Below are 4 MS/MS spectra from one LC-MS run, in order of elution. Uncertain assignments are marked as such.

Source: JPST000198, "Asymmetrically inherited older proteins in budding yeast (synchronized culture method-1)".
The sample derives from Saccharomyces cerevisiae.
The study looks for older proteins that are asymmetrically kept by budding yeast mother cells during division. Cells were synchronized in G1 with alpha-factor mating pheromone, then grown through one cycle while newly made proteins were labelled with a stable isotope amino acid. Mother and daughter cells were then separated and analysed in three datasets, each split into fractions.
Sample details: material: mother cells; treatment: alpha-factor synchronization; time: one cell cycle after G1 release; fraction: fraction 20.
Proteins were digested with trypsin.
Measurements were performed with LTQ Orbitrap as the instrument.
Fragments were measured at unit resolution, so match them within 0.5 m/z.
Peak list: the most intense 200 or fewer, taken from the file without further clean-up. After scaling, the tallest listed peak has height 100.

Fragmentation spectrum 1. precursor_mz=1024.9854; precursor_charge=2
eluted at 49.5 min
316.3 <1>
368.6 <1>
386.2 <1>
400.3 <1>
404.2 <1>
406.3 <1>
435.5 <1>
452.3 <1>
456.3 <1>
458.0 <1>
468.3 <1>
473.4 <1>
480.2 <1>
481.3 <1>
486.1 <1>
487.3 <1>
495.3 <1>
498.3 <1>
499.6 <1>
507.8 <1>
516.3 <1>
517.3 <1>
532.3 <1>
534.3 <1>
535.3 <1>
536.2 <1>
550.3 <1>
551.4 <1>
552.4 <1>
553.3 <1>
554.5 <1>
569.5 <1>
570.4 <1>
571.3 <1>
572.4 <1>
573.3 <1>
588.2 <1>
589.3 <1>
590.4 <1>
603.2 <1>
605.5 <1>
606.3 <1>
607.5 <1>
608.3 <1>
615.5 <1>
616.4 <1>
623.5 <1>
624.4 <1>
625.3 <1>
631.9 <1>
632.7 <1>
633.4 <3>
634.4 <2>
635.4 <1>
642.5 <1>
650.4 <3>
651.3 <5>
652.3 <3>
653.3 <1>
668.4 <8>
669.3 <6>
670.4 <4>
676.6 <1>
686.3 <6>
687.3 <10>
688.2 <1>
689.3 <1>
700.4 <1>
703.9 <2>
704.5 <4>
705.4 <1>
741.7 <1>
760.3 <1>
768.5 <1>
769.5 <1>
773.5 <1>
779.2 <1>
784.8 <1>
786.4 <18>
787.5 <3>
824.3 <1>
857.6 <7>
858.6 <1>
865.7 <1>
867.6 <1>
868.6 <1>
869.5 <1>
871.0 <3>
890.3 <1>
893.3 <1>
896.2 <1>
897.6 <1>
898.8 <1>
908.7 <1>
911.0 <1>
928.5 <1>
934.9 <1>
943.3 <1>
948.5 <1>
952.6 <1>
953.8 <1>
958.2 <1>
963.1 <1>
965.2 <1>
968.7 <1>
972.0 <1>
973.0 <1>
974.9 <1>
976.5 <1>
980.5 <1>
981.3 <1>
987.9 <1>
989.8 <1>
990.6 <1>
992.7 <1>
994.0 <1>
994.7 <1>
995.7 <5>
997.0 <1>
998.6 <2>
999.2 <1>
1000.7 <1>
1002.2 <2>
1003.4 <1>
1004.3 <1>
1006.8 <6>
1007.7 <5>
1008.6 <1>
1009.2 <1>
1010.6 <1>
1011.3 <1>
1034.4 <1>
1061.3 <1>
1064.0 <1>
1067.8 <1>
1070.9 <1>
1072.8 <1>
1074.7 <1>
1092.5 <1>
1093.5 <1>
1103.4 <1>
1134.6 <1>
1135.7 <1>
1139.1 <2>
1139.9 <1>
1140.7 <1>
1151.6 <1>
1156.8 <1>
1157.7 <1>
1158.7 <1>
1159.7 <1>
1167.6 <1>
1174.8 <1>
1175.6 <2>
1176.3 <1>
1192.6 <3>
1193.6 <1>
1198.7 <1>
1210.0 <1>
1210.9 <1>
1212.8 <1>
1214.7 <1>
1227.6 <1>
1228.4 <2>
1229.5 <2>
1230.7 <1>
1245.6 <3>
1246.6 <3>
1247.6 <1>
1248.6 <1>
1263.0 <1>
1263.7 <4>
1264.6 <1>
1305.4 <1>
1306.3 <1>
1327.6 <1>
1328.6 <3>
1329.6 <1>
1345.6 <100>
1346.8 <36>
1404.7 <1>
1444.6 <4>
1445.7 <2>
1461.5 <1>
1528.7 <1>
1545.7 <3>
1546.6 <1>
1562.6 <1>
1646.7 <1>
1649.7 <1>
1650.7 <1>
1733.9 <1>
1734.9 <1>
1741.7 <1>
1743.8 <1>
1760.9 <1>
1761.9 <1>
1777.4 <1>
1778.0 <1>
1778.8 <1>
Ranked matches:
#1 NNSSTTVPNNYAPTTSQPR (prob. 0.90)
Precursor error: +0.2 ppm; Residues whose order the peaks leave open: N1-V7, P8-Y11, P13-R19
Annotation: 686.3 b7-H2O | 687.3 b7-NH3 | 688.2 b7-NH3 iso1 | 704.5 b7 | 705.4 b7 iso1 | 786.4 y7 | 787.5 y7 iso1 | 857.6 y8 | 858.6 y8 iso1 | 1192.6 b11 | 1193.6 b11 iso1 | 1245.6 b12-H2O | 1263.7 b12 | 1264.6 b12 iso1 | 1328.6 y12-NH3 | 1329.6 y12-NH3 iso1 | 1345.6 y12 | 1346.8 y12 iso1

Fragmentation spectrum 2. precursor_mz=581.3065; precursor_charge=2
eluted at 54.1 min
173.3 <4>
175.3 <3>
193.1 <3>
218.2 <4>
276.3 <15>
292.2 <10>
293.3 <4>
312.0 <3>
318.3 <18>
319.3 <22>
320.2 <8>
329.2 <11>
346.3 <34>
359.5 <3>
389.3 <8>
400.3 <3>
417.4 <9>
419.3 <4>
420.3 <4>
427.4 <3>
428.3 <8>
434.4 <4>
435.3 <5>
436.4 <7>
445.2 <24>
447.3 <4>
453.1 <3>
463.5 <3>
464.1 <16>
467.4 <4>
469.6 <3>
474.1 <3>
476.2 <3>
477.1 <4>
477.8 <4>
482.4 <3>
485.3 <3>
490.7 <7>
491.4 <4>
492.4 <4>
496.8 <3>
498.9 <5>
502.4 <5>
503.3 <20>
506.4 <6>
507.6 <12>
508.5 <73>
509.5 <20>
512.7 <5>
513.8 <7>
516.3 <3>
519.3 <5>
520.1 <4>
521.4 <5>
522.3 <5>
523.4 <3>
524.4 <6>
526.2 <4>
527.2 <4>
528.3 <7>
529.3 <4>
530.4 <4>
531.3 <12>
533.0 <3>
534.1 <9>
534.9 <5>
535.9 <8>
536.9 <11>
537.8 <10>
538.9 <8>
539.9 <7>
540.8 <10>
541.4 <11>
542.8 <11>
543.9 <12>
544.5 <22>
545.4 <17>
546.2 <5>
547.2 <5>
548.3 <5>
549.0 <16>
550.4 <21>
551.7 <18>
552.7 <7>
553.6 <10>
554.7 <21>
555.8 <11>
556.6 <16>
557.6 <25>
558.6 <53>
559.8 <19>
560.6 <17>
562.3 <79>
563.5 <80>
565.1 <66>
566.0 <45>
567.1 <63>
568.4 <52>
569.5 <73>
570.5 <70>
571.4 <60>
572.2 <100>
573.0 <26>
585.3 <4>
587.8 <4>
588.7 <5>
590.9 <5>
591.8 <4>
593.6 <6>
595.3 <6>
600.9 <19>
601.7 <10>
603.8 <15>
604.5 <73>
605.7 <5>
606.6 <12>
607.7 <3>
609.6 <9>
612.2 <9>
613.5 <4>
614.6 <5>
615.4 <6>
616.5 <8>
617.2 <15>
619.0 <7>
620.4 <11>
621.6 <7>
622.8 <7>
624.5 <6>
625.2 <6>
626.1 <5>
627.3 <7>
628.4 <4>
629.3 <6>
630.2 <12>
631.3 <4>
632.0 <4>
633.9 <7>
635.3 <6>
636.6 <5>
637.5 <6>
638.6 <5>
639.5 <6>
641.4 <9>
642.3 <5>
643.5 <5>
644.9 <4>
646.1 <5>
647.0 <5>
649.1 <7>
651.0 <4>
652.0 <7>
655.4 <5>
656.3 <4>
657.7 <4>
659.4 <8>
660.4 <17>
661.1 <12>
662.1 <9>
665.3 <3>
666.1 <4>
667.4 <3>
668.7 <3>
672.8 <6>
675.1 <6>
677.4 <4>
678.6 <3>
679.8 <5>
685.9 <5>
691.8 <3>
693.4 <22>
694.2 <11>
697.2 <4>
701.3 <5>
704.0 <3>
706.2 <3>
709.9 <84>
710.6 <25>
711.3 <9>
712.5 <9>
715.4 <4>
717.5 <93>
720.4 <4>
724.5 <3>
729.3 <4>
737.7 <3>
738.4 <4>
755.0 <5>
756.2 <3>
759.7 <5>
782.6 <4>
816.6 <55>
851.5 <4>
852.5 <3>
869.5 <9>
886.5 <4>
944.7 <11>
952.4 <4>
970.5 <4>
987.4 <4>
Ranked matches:
#1 C(cam)GQVITNLTR (prob. 0.95)
Precursor error: +1.1 ppm; Residues whose order the peaks leave open: C1-G2
Annotation: 175.3 y1 | 218.2 b2 | 276.3 y2 | 318.3 a3 | 329.2 b3-NH3 | 346.3 b3 | 389.3 y3 | 417.4 a4 | 428.3 b4-NH3 | 445.2 b4 | 503.3 y4 | 541.4 b5-NH3 | 558.6 b5 | 572.2 parent-H2O^2 | 604.5 y5 | 641.4 b6-H2O | 642.3 b6-H2O iso1 | 659.4 b6 | 717.5 y6 | 816.6 y7 | 869.5 b8-NH3 | 886.5 b8 | 944.7 y8

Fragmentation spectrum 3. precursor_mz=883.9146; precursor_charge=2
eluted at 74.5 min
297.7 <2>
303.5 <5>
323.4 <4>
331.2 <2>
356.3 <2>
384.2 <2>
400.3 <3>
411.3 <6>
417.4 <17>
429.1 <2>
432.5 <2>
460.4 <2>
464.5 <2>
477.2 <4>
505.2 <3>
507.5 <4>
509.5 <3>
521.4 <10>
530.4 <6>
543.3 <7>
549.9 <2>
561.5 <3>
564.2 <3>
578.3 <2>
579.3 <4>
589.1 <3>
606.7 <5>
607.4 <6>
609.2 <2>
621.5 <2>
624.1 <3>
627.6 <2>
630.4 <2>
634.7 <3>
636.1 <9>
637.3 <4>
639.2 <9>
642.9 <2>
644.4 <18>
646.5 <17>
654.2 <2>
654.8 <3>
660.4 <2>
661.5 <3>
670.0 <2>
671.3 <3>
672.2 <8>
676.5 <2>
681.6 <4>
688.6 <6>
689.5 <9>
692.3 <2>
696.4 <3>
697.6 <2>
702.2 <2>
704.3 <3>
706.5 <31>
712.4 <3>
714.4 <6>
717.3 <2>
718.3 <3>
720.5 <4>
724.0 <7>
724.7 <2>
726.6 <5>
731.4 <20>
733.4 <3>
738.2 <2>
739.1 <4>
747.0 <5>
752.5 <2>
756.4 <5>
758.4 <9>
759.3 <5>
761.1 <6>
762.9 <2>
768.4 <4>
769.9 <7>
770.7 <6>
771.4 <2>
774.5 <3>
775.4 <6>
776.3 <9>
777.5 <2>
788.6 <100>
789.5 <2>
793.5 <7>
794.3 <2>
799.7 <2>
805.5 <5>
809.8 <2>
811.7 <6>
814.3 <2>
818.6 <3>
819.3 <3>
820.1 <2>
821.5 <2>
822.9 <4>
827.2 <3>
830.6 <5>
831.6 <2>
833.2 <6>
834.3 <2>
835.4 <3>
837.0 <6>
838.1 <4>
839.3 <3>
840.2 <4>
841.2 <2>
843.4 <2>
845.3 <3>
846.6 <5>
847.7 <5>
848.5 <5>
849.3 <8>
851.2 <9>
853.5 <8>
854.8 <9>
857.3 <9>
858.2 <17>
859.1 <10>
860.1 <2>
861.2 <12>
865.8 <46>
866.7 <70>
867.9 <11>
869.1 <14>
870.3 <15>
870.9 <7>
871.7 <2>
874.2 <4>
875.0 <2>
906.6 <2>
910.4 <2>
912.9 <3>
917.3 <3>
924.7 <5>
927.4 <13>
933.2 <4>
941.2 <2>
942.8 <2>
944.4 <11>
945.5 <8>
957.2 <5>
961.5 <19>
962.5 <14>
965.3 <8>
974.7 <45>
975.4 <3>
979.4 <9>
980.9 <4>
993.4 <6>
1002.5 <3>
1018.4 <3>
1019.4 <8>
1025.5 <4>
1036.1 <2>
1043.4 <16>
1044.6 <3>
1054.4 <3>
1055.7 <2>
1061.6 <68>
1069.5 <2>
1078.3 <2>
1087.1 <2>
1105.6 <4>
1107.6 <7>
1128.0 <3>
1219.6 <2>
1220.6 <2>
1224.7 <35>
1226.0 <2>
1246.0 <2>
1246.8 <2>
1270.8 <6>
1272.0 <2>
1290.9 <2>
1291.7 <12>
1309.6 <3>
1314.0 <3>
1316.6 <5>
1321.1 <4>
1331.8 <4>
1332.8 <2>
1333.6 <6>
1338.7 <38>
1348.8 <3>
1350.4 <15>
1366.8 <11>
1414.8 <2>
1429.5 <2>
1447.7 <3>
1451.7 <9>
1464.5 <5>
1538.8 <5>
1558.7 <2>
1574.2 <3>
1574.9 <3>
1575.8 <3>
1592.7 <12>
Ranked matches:
#1 NNSLNYSWGSNLNQR (prob. 0.99)
Precursor error: +0.8 ppm; Residues whose order the peaks leave open: N13-Q14
Annotation: 411.3 b4-H2O | 417.4 y3 | 530.4 y4 | 543.3 b5 | 644.4 y5 | 689.5 b6-NH3 | 706.5 b6 | 731.4 y6 | 776.3 b7-NH3 | 788.6 y7 | 789.5 y7 iso1 | 793.5 b7 | 794.3 b7 iso1 | 961.5 b8-H2O | 962.5 b8-H2O iso1 | 974.7 y8 | 979.4 b8 | 1061.6 y9 | 1105.6 b10-H2O | 1220.6 b11-NH3 | 1224.7 y10 | 1338.7 y11 | 1447.7 b13-NH3 | 1451.7 y12 | 1538.8 y13 | 1592.7 b14

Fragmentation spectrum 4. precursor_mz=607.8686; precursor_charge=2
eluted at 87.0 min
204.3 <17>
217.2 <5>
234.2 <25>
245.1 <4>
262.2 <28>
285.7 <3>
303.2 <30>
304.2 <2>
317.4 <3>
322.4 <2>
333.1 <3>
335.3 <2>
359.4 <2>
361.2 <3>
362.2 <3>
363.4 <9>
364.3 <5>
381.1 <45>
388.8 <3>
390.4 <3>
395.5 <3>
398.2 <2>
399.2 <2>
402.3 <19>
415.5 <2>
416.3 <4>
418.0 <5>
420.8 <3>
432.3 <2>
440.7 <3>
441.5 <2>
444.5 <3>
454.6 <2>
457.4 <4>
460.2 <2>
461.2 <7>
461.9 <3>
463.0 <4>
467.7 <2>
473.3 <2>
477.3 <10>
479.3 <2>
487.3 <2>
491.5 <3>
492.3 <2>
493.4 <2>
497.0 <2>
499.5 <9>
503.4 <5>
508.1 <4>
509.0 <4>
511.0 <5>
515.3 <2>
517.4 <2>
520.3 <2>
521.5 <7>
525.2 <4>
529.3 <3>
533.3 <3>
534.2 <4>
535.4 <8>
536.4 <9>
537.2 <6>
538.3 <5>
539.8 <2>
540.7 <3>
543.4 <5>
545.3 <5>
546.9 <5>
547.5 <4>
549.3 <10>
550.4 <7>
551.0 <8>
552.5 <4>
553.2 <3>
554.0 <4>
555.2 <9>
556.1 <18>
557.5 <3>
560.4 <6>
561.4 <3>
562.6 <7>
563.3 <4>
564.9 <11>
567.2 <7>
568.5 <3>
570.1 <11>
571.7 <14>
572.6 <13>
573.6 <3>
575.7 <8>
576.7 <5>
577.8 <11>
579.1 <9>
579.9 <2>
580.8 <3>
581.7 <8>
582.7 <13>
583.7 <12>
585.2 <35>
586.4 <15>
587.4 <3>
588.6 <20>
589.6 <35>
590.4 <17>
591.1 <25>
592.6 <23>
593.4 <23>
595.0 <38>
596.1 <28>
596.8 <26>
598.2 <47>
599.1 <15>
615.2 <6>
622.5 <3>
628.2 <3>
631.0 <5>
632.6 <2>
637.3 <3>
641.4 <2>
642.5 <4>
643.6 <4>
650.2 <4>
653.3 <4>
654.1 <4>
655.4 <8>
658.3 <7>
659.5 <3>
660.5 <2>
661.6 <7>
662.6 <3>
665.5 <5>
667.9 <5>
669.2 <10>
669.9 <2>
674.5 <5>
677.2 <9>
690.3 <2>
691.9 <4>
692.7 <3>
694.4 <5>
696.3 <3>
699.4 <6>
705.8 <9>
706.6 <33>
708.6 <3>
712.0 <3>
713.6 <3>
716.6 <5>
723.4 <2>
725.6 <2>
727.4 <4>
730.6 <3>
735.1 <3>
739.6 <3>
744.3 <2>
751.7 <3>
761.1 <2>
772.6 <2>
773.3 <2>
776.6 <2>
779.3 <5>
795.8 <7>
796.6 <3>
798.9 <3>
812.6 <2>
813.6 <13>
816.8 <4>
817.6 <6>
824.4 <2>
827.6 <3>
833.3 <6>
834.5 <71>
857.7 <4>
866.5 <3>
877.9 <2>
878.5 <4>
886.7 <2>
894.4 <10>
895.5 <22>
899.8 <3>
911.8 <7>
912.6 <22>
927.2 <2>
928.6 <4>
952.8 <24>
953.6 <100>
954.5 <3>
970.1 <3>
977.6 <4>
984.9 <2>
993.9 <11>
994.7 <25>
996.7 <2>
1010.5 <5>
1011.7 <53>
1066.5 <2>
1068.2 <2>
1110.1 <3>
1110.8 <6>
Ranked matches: not identified